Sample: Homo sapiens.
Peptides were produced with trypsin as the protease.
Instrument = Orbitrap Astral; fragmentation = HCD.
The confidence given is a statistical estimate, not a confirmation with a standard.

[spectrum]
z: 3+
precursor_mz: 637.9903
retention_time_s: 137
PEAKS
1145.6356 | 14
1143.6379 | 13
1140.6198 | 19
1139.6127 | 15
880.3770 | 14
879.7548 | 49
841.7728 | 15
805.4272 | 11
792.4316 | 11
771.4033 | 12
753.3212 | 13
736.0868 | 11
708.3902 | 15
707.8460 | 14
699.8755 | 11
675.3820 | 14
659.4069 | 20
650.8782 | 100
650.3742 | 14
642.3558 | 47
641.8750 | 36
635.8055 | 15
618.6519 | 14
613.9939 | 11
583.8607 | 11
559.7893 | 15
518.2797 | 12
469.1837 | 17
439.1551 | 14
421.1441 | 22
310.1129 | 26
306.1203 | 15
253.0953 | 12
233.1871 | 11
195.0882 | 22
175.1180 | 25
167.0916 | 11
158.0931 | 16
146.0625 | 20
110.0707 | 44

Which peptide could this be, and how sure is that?
[Acetyl]-MEGHDPK[TMTpro]EPEQLR
Posterior probability: 0.99

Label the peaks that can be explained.
- imm(H), 110.07
- a1, 146.06
- y1-17, 158.09
- GH-28 internal, 167.09
- y1, 175.12
- GH internal, 195.09
- GHD internal, 310.11
- EGHD internal, 439.16
- y10^3, 518.28
- b8^2, 635.81
- y8-18^2, 641.88
- y5, 642.36
- y8^2, 650.88
- PK[TMTpro]E internal, 659.41
- y9-17^2, 699.88
- y9^2, 708.39
- y6, 771.40
- y11^2, 805.43